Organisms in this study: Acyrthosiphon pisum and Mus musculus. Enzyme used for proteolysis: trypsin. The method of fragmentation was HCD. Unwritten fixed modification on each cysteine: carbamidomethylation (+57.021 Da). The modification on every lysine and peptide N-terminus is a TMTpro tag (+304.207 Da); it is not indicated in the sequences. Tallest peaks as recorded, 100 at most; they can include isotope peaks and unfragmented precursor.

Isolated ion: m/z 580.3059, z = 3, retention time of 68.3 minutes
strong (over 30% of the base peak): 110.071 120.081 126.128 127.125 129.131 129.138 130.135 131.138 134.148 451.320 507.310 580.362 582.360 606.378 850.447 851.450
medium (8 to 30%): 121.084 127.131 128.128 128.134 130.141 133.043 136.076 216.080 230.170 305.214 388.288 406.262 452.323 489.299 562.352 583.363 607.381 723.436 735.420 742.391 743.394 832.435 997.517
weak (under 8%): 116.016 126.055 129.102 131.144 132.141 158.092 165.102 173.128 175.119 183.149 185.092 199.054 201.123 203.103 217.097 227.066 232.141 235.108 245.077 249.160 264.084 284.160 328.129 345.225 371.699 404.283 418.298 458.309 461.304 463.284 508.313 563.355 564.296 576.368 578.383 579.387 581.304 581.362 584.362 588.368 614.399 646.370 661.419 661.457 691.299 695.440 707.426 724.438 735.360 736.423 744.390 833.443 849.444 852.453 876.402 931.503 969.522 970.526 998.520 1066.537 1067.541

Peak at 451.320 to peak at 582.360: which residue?
gap=131.040; residue=methionine (M); residue mass=131.040

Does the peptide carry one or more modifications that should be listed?
No, nothing to report.

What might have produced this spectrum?
TTVEDFCMK
Certainty: almost certain

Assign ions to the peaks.
* 451.320 = y1 +K
* 582.360 = y2 +M
* 742.391 = y3 +C
* 371.699 = y3^2
* 406.262 = b1 +T
* 507.310 = b2 +T
* 606.378 = b3 +V
* 735.420 = b4 +E
* 850.447 = b5 +D
* 997.517 = b6 +F
* 489.299 = b2-18
* 588.368 = b3-18
* 832.435 = b5-18
* 578.383 = a3
* 707.426 = a4
* 969.522 = a6
* 173.128 = int TV-28
* 201.123 = int TV
* 227.066 = int ED-18
* 245.077 = int ED
* 120.081 = imm. F
* 133.043 = imm. C(cam)
* 305.214 = intact tag
* 126.128 = tag reporter
* 127.125 = tag reporter
* 127.131 = tag reporter
* 128.128 = tag reporter
* 128.134 = tag reporter
* 129.131 = tag reporter
* 129.138 = tag reporter
* 130.135 = tag reporter
* 130.141 = tag reporter
* 131.138 = tag reporter
* 131.144 = tag reporter
* 132.141 = tag reporter
* 134.148 = tag reporter
* 121.084 = imm. F+i
* 452.323 = y1+i
* 508.313 = b2+i
* 579.387 = a3+i
* 583.363 = y2+i
* 584.362 = y2+2i
* 607.381 = b3+i
* 736.423 = b4+i
* 743.394 = y3+i
* 833.443 = b5-18+i
* 851.450 = b5+i
* 852.453 = b5+2i
* 970.526 = a6+i
* 998.520 = b6+i

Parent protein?
Developmentally-regulated GTP-binding protein 1 (Drg1, P32233, Mus musculus), residues 316 to 324.

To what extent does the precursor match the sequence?
m/z (calc) = 580.3048; error = +1.8 ppm.

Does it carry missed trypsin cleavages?
No missed cleavages.